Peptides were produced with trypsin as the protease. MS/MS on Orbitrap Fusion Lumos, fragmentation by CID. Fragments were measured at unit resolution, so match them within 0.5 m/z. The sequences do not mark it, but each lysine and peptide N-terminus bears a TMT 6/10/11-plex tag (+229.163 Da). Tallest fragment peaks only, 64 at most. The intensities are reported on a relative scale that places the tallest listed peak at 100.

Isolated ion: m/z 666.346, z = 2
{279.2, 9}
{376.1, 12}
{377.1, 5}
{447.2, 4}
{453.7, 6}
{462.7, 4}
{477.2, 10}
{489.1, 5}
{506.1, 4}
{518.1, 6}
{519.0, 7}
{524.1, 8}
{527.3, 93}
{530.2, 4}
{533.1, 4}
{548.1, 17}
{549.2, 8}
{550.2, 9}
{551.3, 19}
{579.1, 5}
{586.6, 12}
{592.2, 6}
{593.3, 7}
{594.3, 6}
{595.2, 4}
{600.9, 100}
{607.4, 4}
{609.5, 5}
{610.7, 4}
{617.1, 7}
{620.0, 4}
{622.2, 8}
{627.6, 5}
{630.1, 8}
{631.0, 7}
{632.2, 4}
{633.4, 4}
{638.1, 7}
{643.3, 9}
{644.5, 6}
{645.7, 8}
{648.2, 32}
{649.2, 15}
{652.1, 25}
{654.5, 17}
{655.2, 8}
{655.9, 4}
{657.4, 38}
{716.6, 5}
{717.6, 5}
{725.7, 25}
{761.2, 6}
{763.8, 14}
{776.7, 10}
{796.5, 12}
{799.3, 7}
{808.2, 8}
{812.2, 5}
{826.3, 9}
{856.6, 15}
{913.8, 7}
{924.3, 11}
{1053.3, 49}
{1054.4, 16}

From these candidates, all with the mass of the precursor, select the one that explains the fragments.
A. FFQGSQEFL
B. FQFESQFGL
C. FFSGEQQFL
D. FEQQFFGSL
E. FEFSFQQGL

The answer is A.

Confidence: 0.98
Fragment ions: 279.2: y2; 808.2: y7; 524.1: b2; 652.1: b3; 924.3: b6; 1053.3: b7; 518.1: y4-H2O; 506.1: b2-H2O; 657.4: precursor-H2O(2+); 1054.4: b7 isotope